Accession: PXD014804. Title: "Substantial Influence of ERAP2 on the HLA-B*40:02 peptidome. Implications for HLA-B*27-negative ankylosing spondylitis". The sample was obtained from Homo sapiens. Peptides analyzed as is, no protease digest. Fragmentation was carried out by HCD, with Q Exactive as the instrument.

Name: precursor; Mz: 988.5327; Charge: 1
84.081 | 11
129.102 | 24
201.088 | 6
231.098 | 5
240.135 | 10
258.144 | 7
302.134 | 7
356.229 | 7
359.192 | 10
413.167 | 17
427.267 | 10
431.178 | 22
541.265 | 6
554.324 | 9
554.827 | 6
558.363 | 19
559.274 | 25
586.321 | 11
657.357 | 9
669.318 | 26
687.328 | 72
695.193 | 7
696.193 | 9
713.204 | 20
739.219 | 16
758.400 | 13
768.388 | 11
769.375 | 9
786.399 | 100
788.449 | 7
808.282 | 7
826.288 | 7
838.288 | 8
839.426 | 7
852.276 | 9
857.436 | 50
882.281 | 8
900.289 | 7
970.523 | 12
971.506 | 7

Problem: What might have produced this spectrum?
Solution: AETEKQVAL [firm, 99%]

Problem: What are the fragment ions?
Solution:
786.399 b7
687.328 b6
857.436 b8
669.318 b6-H2O
559.274 b5
431.178 b4
558.363 y5
413.167 b4-H2O
758.400 a7
970.523 parent-H2O
84.081 imm. K-NH3
768.388 b7-H2O
359.192 internal TEK
240.135 internal EK-H2O
427.267 internal KQVA
769.375 b7-NH3
971.506 parent-NH3
302.134 b3
356.229 internal KQV
788.449 y7
258.144 internal EK
839.426 b8-H2O
201.088 b2
541.265 b5-H2O
231.098 internal ET

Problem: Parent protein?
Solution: FH1/FH2 domain-containing protein 1 (FHOD1, Q9Y613), residues 450 to 458.

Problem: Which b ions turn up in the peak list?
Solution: b2, b3, b4, b5, b6, b7 and b8.